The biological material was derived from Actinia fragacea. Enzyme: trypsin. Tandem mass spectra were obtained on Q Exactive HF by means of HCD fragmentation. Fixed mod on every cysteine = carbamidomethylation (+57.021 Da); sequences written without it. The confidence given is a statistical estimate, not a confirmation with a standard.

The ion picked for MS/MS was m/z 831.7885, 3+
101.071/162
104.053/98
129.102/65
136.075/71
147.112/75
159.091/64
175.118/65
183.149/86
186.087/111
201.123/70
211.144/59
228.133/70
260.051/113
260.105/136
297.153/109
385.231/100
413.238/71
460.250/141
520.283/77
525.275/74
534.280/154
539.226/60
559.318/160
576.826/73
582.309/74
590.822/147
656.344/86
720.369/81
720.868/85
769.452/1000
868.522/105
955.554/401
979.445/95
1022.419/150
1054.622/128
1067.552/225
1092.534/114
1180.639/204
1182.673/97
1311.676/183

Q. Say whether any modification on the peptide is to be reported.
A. No, there is none to report.

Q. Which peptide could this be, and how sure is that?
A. LSQNGNRPTVLMQVSVPIVNQAK
Estimated probability: 0.99
Other contenders: none in contention

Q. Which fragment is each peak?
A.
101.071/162 imm. Q
104.053/98 imm. M
129.102/65 y1-H2O
136.075/71 ?
147.112/75 y1
159.091/64 ?
175.118/65 ?
183.149/86 int(PI-CO)
186.087/111 ?
201.123/70 b2
211.144/59 int(PI)
228.133/70 int(QV)
260.051/113 ?
260.105/136 int(MQ)
297.153/109 ?
385.231/100 y7++
413.238/71 ?
460.250/141 y4
520.283/77 ?
525.275/74 b10-H2O++
534.280/154 b10++
539.226/60 ?
559.318/160 y5
576.826/73 ?
582.309/74 b11-NH3++
590.822/147 b11++
656.344/86 b12++
720.369/81 b13++
720.868/85 b13++ iso1
769.452/1000 y7
868.522/105 y8
955.554/401 y9
979.445/95 ?
1022.419/150 ?
1054.622/128 y10
1067.552/225 b10
1092.534/114 ?
1180.639/204 b11
1182.673/97 y11
1311.676/183 b12

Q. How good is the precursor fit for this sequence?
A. m/z (calc) = 831.7917; error = -3.9 ppm.